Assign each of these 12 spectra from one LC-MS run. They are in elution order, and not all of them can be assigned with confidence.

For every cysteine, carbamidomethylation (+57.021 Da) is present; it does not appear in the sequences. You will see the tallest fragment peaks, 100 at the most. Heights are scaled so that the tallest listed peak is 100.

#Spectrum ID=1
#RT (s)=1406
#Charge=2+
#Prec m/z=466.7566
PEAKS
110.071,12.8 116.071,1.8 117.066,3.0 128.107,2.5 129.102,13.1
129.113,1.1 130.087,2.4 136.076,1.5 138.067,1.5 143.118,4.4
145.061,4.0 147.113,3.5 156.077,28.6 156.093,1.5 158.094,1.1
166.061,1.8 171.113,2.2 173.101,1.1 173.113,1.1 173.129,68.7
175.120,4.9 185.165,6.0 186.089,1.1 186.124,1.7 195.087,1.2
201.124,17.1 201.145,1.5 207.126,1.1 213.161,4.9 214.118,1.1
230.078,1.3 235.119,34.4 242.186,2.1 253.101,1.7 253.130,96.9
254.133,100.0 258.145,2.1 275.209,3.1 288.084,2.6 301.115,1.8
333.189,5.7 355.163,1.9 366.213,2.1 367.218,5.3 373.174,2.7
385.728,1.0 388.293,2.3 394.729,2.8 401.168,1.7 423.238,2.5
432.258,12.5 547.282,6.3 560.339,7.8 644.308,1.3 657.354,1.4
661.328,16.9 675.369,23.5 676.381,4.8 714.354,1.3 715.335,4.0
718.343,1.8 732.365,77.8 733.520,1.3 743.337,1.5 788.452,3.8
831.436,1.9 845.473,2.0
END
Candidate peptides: {"SGIDGDIKK": "fairly confident"}
Chemical formula: C39H69N11O15
Precursor mass error: +1.3 ppm
Backbone bonds with an ion: 7 of 8
Protein: Glutathione peroxidase (gpx1b, A0A8M1N295)
Protein positions: 176-184
Specificity: one end was not made by the enzyme
Fragment matches: {"y1": 147.11, "y2": 275.21, "y3": 388.29, "y5": 560.34, "y6": 675.37, "y7": 788.45, "y7^2": 394.73, "y8": 845.47, "y8^2": 423.24, "b2": 145.06, "b3": 258.15, "b4": 373.17, "y1-H2O": 129.10, "y1-NH3": 130.09, "y6-H2O": 657.35, "y7-H2O^2": 385.73, "b4-H2O": 355.16, "a2": 117.07}

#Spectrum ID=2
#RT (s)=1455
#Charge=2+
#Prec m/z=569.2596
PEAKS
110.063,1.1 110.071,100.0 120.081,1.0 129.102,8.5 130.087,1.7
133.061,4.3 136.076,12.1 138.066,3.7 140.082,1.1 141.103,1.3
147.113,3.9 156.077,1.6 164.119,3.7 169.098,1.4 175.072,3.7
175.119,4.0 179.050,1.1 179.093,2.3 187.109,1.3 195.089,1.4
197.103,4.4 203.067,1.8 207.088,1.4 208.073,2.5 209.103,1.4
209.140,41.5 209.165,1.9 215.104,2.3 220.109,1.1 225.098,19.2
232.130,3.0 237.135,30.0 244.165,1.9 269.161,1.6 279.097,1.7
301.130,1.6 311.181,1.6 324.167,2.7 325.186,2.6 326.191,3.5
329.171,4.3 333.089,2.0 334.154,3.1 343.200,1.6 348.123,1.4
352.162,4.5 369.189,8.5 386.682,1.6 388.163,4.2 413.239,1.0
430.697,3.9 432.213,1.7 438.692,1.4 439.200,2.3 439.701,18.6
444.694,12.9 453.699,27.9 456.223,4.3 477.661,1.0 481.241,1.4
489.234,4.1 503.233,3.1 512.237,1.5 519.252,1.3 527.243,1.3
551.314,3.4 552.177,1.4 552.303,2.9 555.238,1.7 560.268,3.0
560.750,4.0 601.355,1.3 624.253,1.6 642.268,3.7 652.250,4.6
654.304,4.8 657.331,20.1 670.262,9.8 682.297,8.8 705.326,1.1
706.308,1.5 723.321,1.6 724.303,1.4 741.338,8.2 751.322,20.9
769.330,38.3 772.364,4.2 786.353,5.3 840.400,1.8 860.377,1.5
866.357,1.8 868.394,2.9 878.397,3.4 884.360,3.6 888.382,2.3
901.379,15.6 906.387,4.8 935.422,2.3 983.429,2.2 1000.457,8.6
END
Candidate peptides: {"HVDGCLSHVN": "confident"}
Chemical formula: C46H72N16O16S
Precursor mass error: +1.2 ppm
Backbone bonds with an ion: 7 of 9
Protein: Reticulon (rtn3, A0A8M9PNQ3)
Protein positions: 1013-1022
Specificity: one end was not made by the enzyme
Fragment matches: {"y1": 133.06, "y2": 232.13, "y3": 369.19, "y4": 456.22, "y7": 786.35, "y8": 901.38, "y9": 1000.46, "b2": 237.14, "b3": 352.16, "b6": 682.30, "b7": 769.33, "b8": 906.39, "b8^2": 453.70, "b9^2": 503.23, "y2-NH3": 215.10, "y4-NH3": 439.20, "y8-NH3": 884.36, "y9-NH3": 983.43, "b3-H2O": 334.15, "b7-H2O": 751.32, "b8-H2O": 888.38, "b8-H2O^2": 444.69, "a2": 209.14, "a3": 324.17, "a6": 654.30, "a7": 741.34, "a8": 878.40, "prec-NH3^2": 560.75, "SH-CO internal": 197.10, "SH-H2O internal": 207.09, "SH internal": 225.10, "DGC internal": 333.09, "Imm-H": 110.07}

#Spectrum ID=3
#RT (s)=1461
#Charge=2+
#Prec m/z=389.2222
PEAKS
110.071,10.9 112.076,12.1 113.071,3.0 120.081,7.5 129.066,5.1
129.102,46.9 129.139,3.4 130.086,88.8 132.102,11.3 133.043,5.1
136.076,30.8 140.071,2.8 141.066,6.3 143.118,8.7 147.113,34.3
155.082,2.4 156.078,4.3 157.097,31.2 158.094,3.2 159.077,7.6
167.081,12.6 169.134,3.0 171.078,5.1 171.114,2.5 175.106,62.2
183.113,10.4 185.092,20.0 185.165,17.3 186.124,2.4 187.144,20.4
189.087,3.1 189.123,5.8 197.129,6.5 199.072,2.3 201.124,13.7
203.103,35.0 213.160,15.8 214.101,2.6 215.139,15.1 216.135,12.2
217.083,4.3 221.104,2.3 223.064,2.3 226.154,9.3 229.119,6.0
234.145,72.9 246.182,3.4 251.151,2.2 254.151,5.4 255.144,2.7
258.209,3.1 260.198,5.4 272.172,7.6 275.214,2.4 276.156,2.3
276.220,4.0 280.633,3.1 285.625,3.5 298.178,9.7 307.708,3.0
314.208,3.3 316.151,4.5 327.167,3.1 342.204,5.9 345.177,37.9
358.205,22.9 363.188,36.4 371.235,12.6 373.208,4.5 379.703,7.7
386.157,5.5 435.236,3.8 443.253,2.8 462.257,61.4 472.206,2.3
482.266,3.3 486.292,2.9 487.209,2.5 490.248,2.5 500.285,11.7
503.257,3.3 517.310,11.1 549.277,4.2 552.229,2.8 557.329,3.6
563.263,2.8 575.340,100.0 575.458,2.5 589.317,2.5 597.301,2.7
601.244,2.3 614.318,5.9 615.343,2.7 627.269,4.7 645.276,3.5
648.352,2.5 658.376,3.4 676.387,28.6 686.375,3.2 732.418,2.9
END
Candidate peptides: {"TTLVESK": "confident"}
Chemical formula: C33H60N8O13
Precursor mass error: +2.4 ppm
Backbone bonds with an ion: 6 of 6
Protein: 60S ribosomal protein L7a (rpl7a, Q6PBZ1)
Protein positions: 144-150
Specificity: one end was not made by the enzyme
Fragment matches: {"y1": 147.11, "y2": 234.15, "y3": 363.19, "y4": 462.26, "y5": 575.34, "y6": 676.39, "b2": 203.10, "y1-H2O": 129.10, "y1-NH3": 130.09, "y2-H2O": 216.14, "y3-H2O": 345.18, "y5-H2O": 557.33, "y6-H2O": 658.38, "b2-H2O": 185.09, "b3-H2O": 298.18, "a2": 175.11, "LV-CO internal": 185.17, "TL-CO internal": 187.14, "ES-CO internal": 189.09, "TL-H2O internal": 197.13, "ES-H2O internal": 199.07, "VE-CO internal": 201.12, "LV internal": 213.16, "TL internal": 215.14, "ES internal": 217.08, "VE internal": 229.12, "TLV internal": 314.21, "VES internal": 316.15, "LVE internal": 342.20, "TLVE internal": 443.25}

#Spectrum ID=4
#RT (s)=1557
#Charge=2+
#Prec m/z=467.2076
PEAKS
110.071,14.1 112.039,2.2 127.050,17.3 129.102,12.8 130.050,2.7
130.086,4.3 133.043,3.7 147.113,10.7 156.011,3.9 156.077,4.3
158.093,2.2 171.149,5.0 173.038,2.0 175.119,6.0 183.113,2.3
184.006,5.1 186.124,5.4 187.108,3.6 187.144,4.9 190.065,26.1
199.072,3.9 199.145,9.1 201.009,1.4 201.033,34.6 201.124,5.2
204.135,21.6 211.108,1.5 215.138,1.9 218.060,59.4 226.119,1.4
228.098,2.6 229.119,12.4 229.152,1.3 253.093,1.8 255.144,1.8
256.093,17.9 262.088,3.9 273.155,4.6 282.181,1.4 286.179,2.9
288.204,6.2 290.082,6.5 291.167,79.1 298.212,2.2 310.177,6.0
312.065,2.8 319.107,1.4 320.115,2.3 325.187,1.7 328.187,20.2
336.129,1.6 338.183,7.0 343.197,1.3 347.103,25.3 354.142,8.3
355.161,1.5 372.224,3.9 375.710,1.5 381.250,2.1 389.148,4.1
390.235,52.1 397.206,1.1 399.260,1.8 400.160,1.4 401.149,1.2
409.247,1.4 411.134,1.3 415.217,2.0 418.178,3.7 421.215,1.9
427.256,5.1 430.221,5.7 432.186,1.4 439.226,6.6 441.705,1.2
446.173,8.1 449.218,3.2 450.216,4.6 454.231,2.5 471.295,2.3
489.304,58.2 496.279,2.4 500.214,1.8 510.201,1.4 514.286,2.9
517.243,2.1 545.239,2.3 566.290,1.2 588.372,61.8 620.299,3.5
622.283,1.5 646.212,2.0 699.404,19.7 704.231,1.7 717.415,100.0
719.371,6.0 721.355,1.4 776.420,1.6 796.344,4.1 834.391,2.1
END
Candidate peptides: {"HDDYDLR": "tentative"}
Fragment matches: {"y1": 175.12, "y2": 288.20, "y4": 566.29, "y6": 796.34, "b2": 253.09, "b5": 646.21, "y1-NH3": 158.09, "Imm-H": 110.07}

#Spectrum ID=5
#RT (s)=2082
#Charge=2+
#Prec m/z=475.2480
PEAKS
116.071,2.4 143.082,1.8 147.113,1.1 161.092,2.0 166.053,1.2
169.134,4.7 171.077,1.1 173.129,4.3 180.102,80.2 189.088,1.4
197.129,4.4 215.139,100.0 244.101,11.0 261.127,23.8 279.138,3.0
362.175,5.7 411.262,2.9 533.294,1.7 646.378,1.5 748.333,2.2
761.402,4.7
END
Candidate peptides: {"STDIDSAIK": "fairly confident"}
Chemical formula: C39H68N10O17
Precursor mass error: +5.3 ppm
Backbone bonds with an ion: 4 of 8
Protein: UDP-glucose 6-dehydrogenase (ugdh, A8WGP7)
Protein positions: 72-80
Specificity: one end was not made by the enzyme
Fragment matches: {"y1": 147.11, "y5": 533.29, "y6": 646.38, "y7": 761.40, "b2": 189.09, "b2-H2O": 171.08, "a2": 161.09}

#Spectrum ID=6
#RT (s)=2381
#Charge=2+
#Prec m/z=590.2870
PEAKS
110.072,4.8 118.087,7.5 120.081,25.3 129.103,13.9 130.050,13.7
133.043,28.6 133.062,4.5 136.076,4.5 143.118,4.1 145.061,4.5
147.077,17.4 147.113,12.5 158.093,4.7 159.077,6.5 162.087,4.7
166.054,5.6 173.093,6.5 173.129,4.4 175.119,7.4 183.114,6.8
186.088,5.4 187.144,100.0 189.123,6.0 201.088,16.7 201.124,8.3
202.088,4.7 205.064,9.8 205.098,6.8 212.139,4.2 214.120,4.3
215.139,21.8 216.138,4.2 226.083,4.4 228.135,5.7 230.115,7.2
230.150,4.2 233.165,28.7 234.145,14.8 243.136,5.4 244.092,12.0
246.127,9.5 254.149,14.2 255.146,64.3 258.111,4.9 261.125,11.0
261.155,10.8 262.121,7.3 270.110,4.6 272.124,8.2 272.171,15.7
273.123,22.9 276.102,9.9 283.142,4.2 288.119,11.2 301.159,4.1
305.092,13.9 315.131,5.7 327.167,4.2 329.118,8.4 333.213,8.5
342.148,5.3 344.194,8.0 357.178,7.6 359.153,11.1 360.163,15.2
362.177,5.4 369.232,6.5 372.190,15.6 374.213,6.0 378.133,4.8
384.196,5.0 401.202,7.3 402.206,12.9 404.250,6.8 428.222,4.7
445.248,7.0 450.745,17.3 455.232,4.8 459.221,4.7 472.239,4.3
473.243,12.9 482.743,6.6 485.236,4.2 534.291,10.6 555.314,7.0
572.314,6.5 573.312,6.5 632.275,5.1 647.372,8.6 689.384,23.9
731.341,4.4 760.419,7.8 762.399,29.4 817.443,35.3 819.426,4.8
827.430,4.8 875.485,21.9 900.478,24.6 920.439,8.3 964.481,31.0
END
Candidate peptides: {"SGCLDINSSVK": "fairly confident"}
Chemical formula: C47H82N14O19S
Precursor mass error: -0.6 ppm
Backbone bonds with an ion: 7 of 10
Protein: Propionyl-CoA carboxylase beta chain, mitochondrial (pccb, Q6NWC8)
Protein positions: 379-389
Specificity: one end was not made by the enzyme
Fragment matches: {"y1": 147.11, "y3": 333.21, "y5": 534.29, "y6": 647.37, "y7": 762.40, "y8": 875.49, "b2": 145.06, "b3": 305.09, "y1-H2O": 129.10, "Imm-C(cam)": 133.04}

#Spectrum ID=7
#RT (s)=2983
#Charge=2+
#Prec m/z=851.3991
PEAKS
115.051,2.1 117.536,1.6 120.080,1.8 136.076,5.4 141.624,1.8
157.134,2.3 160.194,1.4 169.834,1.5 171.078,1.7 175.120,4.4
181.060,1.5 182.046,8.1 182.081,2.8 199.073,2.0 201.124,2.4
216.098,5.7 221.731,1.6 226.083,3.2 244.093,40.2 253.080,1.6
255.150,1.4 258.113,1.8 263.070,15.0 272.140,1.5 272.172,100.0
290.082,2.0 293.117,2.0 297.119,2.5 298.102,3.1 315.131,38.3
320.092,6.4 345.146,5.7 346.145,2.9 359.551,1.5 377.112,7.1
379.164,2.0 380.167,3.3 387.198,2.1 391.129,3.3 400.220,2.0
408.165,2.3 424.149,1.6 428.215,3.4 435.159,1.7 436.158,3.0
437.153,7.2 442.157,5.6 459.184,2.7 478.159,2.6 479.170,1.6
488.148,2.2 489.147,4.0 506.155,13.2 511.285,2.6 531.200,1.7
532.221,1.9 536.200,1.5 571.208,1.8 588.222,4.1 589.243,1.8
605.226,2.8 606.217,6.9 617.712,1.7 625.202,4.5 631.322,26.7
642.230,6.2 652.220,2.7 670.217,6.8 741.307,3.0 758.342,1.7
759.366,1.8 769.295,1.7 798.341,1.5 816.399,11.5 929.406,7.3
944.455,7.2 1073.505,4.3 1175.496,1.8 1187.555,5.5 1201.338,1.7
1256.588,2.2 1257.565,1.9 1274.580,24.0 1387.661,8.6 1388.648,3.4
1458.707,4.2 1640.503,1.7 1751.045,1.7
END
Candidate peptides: {"NEAISNEQGQPFDPR": "confident"}
Chemical formula: C71H108N22O27
Precursor mass error: +4.8 ppm
Backbone bonds with an ion: 11 of 14
Specificity: one end was not made by the enzyme
Fragment matches: {"y1": 175.12, "y2": 272.17, "y3": 387.20, "y5": 631.32, "y7": 816.40, "y8": 944.46, "y9": 1073.51, "y10": 1187.56, "y11": 1274.58, "y12": 1387.66, "y13": 1458.71, "b2": 244.09, "b3": 315.13, "b4": 428.22, "b7": 758.34, "y2-NH3": 255.15, "y11-NH3": 1257.57, "b2-H2O": 226.08, "b3-H2O": 297.12, "b3-NH3": 298.10, "b7-NH3": 741.31, "a2": 216.10, "a4": 400.22, "IS internal": 201.12, "SNEQ internal": 459.18, "Imm-F": 120.08}

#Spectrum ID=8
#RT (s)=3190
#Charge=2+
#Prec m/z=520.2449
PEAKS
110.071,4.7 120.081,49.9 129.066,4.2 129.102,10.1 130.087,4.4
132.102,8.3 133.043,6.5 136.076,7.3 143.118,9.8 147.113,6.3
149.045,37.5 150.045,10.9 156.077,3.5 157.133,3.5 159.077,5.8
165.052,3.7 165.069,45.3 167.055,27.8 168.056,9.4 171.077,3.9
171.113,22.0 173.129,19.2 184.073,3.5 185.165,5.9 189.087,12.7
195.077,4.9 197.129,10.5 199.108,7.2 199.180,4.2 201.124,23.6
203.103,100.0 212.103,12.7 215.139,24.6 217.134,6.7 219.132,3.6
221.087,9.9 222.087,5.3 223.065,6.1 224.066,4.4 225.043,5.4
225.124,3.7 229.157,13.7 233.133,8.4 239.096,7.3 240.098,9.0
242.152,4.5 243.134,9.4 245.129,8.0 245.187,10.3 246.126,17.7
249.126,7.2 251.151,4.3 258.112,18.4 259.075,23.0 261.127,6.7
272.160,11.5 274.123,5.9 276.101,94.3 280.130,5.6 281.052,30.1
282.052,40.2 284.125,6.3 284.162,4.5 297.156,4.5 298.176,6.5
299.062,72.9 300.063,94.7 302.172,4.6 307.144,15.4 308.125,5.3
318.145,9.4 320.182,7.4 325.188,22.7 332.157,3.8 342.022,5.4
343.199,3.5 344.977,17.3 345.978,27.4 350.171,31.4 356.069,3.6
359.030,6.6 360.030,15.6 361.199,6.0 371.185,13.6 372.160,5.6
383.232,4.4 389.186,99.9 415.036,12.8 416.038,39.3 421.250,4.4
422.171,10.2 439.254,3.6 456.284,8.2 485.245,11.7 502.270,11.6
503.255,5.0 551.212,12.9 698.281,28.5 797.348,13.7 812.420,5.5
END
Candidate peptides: {"ELVFEDCK": "fairly confident"}
Chemical formula: C45H70N10O16S
Precursor mass error: +5.8 ppm
Backbone bonds with an ion: 6 of 7
Protein: Isovaleryl-CoA dehydrogenase, mitochondrial (ivd, Q7ZTH9)
Protein positions: 247-254
Specificity: one end was not made by the enzyme
Fragment matches: {"y1": 147.11, "y2": 307.14, "y3": 422.17, "y4": 551.21, "y5": 698.28, "y6": 797.35, "b2": 243.13, "y1-H2O": 129.10, "y1-NH3": 130.09, "b2-H2O": 225.12, "a2": 215.14, "Imm-F": 120.08, "Imm-C(cam)": 133.04}

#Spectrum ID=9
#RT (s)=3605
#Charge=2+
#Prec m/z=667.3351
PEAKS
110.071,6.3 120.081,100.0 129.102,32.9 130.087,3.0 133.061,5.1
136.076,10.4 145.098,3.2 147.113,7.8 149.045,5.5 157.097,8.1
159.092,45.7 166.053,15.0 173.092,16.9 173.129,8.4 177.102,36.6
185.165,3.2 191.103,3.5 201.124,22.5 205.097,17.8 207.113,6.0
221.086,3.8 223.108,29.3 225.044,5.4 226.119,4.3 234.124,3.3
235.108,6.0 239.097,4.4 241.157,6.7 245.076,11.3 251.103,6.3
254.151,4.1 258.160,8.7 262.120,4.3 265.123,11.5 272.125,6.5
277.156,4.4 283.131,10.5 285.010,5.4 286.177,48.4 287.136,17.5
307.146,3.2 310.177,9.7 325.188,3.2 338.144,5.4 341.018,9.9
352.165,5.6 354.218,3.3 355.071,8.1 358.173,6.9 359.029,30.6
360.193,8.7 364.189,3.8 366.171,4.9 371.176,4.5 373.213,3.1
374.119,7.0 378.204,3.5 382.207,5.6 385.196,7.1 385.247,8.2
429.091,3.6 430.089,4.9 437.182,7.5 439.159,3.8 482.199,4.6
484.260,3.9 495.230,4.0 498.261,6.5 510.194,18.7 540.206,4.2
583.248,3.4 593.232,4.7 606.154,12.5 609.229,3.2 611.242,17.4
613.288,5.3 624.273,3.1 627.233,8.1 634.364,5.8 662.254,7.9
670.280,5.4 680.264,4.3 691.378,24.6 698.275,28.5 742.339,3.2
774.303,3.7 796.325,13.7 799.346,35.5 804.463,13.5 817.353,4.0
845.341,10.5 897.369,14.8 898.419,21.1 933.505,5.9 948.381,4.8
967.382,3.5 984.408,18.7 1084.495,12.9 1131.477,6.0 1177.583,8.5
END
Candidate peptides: {"GVDEELGPQVYK": "fairly confident"}
Chemical formula: C59H92N14O21
Precursor mass error: -0.4 ppm
Backbone bonds with an ion: 8 of 11
Protein: Proteasome subunit alpha type (psma6a, Q7SXN6)
Protein positions: 142-153
Specificity: one end was not made by the enzyme
Fragment matches: {"y1": 147.11, "y2": 310.18, "y5": 634.36, "y6": 691.38, "y7": 804.46, "y8": 933.51, "y10": 1177.58, "b2": 157.10, "b3": 272.13, "y1-NH3": 130.09, "a2": 129.10, "Imm-Y": 136.08}

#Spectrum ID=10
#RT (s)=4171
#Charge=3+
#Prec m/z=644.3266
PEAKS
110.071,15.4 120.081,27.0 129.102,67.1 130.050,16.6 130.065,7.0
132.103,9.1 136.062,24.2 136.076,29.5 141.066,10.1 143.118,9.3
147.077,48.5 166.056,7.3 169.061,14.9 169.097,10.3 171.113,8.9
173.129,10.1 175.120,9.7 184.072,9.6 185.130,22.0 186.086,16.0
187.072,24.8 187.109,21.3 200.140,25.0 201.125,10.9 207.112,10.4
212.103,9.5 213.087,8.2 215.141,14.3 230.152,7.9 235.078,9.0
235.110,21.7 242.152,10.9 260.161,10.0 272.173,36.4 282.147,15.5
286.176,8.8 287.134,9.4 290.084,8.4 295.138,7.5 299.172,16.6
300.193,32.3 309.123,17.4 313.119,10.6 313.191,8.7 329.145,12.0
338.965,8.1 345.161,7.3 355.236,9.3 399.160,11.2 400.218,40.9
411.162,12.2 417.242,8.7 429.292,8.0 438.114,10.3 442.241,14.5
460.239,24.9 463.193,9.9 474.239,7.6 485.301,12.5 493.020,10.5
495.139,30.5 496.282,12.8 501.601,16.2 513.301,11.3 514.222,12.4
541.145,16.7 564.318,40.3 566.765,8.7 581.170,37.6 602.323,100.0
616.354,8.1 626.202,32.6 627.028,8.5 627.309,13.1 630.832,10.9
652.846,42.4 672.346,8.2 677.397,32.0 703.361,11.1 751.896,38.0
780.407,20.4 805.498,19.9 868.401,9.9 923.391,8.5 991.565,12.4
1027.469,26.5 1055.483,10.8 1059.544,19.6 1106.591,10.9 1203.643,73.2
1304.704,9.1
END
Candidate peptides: {"EGANGPTTPDADKIFIER": "fairly confident"}
Chemical formula: C83H131N23O30
Precursor mass error: +7.6 ppm
Backbone bonds with an ion: 13 of 17
Protein: glutamate dehydrogenase [NAD(P)(+)] (glud1b, Q6P3L9)
Protein positions: 387-404
Specificity: one end was not made by the enzyme
Fragment matches: {"y1": 175.12, "y3": 417.24, "y4": 564.32, "y5": 677.40, "y6": 805.50, "y8": 991.57, "y8^2": 496.28, "y9": 1106.59, "y10": 1203.64, "y10^2": 602.32, "y11": 1304.70, "y11^2": 652.85, "y12^2": 703.36, "y13^2": 751.90, "y14^2": 780.41, "b2": 187.07, "y2-NH3": 287.13, "y3-NH3": 400.22, "b2-H2O": 169.06, "b5-H2O": 411.16, "b10-NH3": 923.39, "Imm-F": 120.08}

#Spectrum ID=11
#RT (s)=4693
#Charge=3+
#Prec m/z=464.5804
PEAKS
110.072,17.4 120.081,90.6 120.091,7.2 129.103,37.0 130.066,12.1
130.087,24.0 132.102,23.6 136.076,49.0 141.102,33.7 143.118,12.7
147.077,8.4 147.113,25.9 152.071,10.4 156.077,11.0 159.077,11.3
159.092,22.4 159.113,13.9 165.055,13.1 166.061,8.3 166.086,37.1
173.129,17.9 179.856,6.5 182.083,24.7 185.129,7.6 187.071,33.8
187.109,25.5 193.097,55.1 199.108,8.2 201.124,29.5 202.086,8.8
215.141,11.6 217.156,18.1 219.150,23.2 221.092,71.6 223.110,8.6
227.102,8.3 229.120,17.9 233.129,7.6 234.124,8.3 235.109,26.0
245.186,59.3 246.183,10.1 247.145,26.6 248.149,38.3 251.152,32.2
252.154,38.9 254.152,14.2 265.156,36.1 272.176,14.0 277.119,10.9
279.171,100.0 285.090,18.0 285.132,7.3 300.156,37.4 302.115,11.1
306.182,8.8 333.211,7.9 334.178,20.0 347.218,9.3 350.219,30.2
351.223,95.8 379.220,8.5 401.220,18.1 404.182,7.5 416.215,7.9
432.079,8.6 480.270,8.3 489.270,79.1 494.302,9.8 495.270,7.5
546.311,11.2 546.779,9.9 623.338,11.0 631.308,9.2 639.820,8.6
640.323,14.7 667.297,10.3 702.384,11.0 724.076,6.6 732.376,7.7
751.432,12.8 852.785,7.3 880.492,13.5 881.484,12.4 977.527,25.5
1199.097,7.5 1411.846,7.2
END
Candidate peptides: {"IWDPEKEFTVK": "confident"}
Chemical formula: C66H98N14O19
Precursor mass error: +4.4 ppm
Backbone bonds with an ion: 9 of 10
Protein: allantoinase (zgc:103559, A0AB13ABT0)
Protein positions: 392-402
Specificity: one end was not made by the enzyme
Fragment matches: {"y1": 147.11, "y2": 246.18, "y4": 494.30, "y5": 623.34, "y6": 751.43, "y7": 880.49, "y8": 977.53, "y8^2": 489.27, "y9^2": 546.78, "y10^2": 639.82, "y1-H2O": 129.10, "y1-NH3": 130.09, "y8-H2O^2": 480.27, "y10-NH3^2": 631.31, "a2": 272.18, "Imm-F": 120.08, "Imm-W": 159.09}

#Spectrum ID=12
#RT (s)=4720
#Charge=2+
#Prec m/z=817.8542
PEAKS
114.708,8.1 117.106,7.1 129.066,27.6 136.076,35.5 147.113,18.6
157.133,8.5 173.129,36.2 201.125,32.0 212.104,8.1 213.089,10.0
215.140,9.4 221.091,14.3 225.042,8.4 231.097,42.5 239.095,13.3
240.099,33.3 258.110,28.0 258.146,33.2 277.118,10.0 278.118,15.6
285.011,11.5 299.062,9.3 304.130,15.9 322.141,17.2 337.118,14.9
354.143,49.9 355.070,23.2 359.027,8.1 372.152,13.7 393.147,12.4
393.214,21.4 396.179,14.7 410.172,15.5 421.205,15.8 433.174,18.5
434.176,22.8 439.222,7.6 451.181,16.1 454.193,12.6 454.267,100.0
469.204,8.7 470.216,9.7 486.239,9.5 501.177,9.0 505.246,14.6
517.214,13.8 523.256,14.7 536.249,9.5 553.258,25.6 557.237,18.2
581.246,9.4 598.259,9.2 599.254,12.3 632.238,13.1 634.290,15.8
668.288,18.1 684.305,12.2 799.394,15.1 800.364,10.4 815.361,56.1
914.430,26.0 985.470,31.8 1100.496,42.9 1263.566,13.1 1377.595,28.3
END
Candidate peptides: {"EQNYDAVFDNYEK": "confident"}
Chemical formula: C72H99N17O27
Precursor mass error: +2.6 ppm
Backbone bonds with an ion: 10 of 12
Protein: Calcium-binding protein 39-like (cab39l, Q5U373)
Protein positions: 200-212
Specificity: one end was not made by the enzyme
Fragment matches: {"y1": 147.11, "y3": 439.22, "y4": 553.26, "y5": 668.29, "y6": 815.36, "y7": 914.43, "y8": 985.47, "y9": 1100.50, "y10": 1263.57, "y11": 1377.60, "b2": 258.11, "b3": 372.15, "y2-H2O": 258.15, "y3-H2O": 421.21, "b2-H2O": 240.10, "b3-H2O": 354.14, "b4-H2O": 517.21, "b5-H2O": 632.24, "Imm-Y": 136.08}

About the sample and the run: organism=Danio rerio. Zebrafish carrying CRISPR knockout alleles of naa80, the actin N-terminal acetyltransferase, were used to test whether Naa80 acetylates actins in vivo. Skeletal muscle, heart and gut from wild-type, heterozygous and homozygous (two allele) adult fish were analysed by shotgun proteomics to read actin N-terminal acetylation status. Recorded for this sample: material: gut; genotype: wild type. Peptides were generated by digestion with trypsin. Fragmentation by HCD; spectra measured on Orbitrap Exploris 480.